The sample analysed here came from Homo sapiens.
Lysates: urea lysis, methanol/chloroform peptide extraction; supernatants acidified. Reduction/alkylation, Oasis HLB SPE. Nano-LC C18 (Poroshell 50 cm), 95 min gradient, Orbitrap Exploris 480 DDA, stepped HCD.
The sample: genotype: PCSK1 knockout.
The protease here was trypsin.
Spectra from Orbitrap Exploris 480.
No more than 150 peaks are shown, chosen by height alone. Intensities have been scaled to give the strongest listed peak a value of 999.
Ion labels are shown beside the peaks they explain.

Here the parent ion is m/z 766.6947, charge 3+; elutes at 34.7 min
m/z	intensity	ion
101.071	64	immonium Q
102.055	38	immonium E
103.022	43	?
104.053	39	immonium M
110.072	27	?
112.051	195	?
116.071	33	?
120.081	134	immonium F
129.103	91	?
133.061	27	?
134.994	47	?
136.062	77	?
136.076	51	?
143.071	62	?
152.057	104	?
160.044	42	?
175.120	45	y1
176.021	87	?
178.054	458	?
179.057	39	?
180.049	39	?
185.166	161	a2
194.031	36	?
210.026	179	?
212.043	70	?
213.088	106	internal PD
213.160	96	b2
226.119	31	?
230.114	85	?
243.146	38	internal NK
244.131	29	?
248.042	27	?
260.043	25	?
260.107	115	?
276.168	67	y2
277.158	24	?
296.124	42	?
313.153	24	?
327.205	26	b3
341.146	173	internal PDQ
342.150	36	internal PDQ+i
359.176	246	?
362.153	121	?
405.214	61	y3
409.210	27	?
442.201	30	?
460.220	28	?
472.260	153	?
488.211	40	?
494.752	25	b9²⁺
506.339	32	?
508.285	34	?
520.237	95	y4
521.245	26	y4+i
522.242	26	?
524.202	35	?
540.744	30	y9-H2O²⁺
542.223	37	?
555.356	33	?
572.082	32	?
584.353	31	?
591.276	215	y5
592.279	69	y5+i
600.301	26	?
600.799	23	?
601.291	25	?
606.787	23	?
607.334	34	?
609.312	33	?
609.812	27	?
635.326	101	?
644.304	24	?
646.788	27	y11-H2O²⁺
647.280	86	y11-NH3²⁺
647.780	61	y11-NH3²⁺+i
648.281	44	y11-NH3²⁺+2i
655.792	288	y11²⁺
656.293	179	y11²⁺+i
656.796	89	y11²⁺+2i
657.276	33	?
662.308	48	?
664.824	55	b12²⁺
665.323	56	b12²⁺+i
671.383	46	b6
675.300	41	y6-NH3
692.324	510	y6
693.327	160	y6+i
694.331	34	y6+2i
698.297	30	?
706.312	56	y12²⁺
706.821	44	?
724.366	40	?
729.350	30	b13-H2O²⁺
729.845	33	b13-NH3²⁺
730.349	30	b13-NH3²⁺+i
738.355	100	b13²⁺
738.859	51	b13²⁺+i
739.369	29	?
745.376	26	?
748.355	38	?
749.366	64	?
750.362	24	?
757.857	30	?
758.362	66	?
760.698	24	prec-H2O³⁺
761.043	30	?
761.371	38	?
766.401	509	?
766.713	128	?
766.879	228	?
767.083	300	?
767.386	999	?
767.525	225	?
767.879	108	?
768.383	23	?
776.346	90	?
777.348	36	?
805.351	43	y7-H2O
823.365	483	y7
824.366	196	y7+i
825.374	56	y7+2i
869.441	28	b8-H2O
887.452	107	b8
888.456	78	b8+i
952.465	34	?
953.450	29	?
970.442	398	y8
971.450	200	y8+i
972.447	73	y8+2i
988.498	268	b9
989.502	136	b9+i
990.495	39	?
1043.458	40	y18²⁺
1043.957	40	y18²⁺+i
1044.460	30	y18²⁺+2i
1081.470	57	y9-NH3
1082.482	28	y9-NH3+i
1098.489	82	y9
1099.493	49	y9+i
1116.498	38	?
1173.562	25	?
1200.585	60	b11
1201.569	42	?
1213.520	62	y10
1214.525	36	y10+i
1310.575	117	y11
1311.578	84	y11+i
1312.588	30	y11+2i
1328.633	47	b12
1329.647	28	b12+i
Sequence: LVNKESSETPDQFMTADETR (firm)
Monoisotopic mass: 2297.0482 Da | Error: +6.1 ppm | Share of listed intensity explained: 49% | Bonds covered: 15 of 19 | Protein match: CD44 antigen (CD44, P16070) | Location: 712-731